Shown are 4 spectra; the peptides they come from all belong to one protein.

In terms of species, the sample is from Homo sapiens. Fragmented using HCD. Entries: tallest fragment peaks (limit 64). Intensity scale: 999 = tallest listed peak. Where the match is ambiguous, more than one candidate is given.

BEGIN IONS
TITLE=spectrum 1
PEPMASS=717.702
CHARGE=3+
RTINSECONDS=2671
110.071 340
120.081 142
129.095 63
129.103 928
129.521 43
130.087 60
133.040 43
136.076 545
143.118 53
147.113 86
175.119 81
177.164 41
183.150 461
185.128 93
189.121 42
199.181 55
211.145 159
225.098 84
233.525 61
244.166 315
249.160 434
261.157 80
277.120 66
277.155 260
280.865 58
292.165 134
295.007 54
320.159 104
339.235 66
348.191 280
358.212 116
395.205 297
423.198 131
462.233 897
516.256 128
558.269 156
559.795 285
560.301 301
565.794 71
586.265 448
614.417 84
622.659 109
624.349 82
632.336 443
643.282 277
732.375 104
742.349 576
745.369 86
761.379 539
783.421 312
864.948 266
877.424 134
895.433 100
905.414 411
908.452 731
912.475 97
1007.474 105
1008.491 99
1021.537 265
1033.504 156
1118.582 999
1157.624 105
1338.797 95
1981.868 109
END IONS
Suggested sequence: VADHYGVYKPLFEAVGGSGGK
Assignment confidence: 99%
Marked peaks: 147.113 -> y1 +K, 261.157 -> y3 +GG, 348.191 -> y4 +S, 462.233 -> y6 +GG, 632.336 -> y8 +AV, 761.379 -> y9 +E, 908.452 -> y10 +F, 1021.537 -> y11 +L, 1118.582 -> y12 +P, 559.795 -> y12 2+, 783.421 -> y16 2+, 864.948 -> y17 2+ +Y, 622.659 -> y18 3+ +H, 423.198 -> b4, 586.265 -> b5 +Y, 643.282 -> b6 +G, 742.349 -> b7 +V, 905.414 -> b8 +Y, 1033.504 -> b9 +K, 565.794 -> b10 2+ +P, 129.103 -> y1-H2O, 130.087 -> y1-NH3, 143.118 -> a2, 395.205 -> a4, 558.269 -> a5, 877.424 -> a8, 183.150 -> int PL-CO, 211.145 -> int PL, 277.120 -> int FE, 292.165 -> int YK, 320.159 -> int YGV, 358.212 -> int PLF, 110.071 -> imm. H, 120.081 -> imm. F, 136.076 -> imm. Y, 560.301 -> y12 2+ 13C

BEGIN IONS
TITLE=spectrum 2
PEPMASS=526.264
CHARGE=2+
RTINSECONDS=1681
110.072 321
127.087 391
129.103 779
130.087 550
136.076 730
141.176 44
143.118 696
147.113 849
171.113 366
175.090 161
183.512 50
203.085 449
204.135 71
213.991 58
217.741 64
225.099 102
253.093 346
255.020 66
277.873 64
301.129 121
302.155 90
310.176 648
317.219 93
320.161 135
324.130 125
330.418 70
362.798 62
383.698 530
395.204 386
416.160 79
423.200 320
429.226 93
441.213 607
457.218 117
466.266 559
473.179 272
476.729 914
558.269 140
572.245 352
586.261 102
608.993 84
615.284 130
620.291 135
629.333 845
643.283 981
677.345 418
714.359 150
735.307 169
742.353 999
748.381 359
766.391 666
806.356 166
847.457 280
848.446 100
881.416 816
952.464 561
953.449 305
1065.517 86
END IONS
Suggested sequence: VADHYGVYK
Assignment confidence: 99%
Marked peaks: 147.113 -> y1 +K, 310.176 -> y2 +Y, 466.266 -> y4 +GV, 629.333 -> y5 +Y, 766.391 -> y6 +H, 383.698 -> y6 2+, 881.416 -> y7 +D, 441.213 -> y7 2+, 952.464 -> y8 +A, 476.729 -> y8 2+, 171.113 -> b2 +VA, 423.200 -> b4 +DH, 586.261 -> b5 +Y, 643.283 -> b6 +G, 742.353 -> b7 +V, 129.103 -> y1-H2O, 130.087 -> y1-NH3, 143.118 -> a2, 395.204 -> a4, 558.269 -> a5, 714.359 -> a7, 225.099 -> int DH-CO, 253.093 -> int DH, 301.129 -> int HY, 320.161 -> int YGV, 324.130 -> int ADH, 416.160 -> int DHY, 457.218 -> int HYGV, 473.179 -> int DHYG, 110.072 -> imm. H, 136.076 -> imm. Y

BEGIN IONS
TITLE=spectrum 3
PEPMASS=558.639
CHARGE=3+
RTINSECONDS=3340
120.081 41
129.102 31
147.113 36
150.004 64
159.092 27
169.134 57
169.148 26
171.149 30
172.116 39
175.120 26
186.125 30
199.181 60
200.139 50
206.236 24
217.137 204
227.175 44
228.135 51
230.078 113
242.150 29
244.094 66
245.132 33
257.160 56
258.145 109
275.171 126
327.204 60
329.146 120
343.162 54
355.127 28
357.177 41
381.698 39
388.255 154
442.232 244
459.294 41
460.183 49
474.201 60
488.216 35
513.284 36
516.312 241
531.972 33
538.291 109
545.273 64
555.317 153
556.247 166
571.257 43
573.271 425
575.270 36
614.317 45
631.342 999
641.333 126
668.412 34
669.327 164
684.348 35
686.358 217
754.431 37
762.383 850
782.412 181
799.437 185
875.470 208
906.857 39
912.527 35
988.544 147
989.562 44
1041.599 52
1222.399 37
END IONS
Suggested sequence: MIDNVILLMN(deam)GALQK
Assignment confidence: 99%
Marked peaks: 147.113 -> y1 +K, 275.171 -> y2 +Q, 388.255 -> y3 +L, 459.294 -> y4 +A, 516.312 -> y5 +G, 631.342 -> y6 +N(deam), 762.383 -> y7 +M, 381.698 -> y7 2+, 875.470 -> y8 +L, 988.544 -> y9 +L, 245.132 -> b2 +MI, 474.201 -> b4 +DN, 573.271 -> b5 +V, 686.358 -> b6 +I, 799.437 -> b7 +L, 912.527 -> b8 +L, 129.102 -> y1-H2O, 257.160 -> y2-H2O, 258.145 -> y2-NH3, 614.317 -> y6-NH3, 556.247 -> b5-NH3, 669.327 -> b6-NH3, 782.412 -> b7-NH3, 217.137 -> a2, 545.273 -> a5, 199.181 -> int IL-CO, 227.175 -> int IL, 230.078 -> int DN, 242.150 -> int LQ, 244.094 -> int N(deam)GA, 327.204 -> int NVI, 329.146 -> int DNV, 343.162 -> int IDN, 357.177 -> int N(deam)GAL, 442.232 -> int IDNV

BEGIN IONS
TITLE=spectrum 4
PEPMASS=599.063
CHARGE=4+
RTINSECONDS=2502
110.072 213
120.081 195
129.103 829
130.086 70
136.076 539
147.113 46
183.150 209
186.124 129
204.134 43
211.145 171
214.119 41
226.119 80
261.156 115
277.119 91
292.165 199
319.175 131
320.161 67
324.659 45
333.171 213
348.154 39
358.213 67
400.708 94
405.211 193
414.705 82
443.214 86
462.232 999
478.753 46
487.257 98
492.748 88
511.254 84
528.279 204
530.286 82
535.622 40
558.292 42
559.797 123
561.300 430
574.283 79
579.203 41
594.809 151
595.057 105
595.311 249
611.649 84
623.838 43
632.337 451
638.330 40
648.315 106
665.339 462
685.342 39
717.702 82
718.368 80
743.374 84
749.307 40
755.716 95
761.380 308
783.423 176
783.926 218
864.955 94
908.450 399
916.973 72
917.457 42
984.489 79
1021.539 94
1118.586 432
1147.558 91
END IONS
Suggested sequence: KNVADHYGVYKPLFEAVGGSGGK
Assignment confidence: 99%
Marked peaks: 147.113 -> y1 +K, 204.134 -> y2 +G, 261.156 -> y3 +G, 405.211 -> y5 +GS, 462.232 -> y6 +G, 561.300 -> y7 +V, 632.337 -> y8 +A, 761.380 -> y9 +E, 908.450 -> y10 +F, 1021.539 -> y11 +L, 1118.586 -> y12 +P, 559.797 -> y12 2+, 623.838 -> y13 2+ +K, 783.423 -> y16 2+ +GVY, 864.955 -> y17 2+ +Y, 717.702 -> y21 3+, 755.716 -> y22 3+ +N, 528.279 -> b5, 665.339 -> b6 +H, 333.171 -> b6 2+, 414.705 -> b7 2+ +Y, 443.214 -> b8 2+ +G, 984.489 -> b9 +V, 492.748 -> b9 2+, 1147.558 -> b10 +Y, 574.283 -> b10 2+, 638.330 -> b11 2+ +K, 916.973 -> b16 2+, 611.649 -> b16 3+, 129.103 -> y1-H2O, 130.086 -> y1-NH3, 186.124 -> y2-H2O, 743.374 -> y9-H2O, 226.119 -> b2-NH3, 511.254 -> b5-NH3, 648.315 -> b6-NH3, 324.659 -> b6-NH3 2+, 594.809 -> precursor-NH3 4+, 183.150 -> int PL-CO, 211.145 -> int PL, 214.119 -> int NV, 277.119 -> int FE, 292.165 -> int YK, 320.161 -> int YGV, 348.154 -> int FEA, 358.213 -> int PLF, 487.257 -> int PLFE, 558.292 -> int PLFEA, 110.072 -> imm. H, 120.081 -> imm. F, 136.076 -> imm. Y, 595.057 -> precursor-NH3 4+ 13C, 595.311 -> precursor-NH3 4+ 13C2, 783.926 -> y16 2+ 13C

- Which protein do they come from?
  V-type proton ATPase subunit d 2 (ATP6V0D2, Q8N8Y2).

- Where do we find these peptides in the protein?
  MIDNVILLMNGALQK (105-119), KNVADHYGVYKPLFEAVGGSGGK (265-287), VADHYGVYK (267-275), VADHYGVYKPLFEAVGGSGGK (267-287).

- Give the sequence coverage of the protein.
  Out of 350 residues, 38; that is 11%.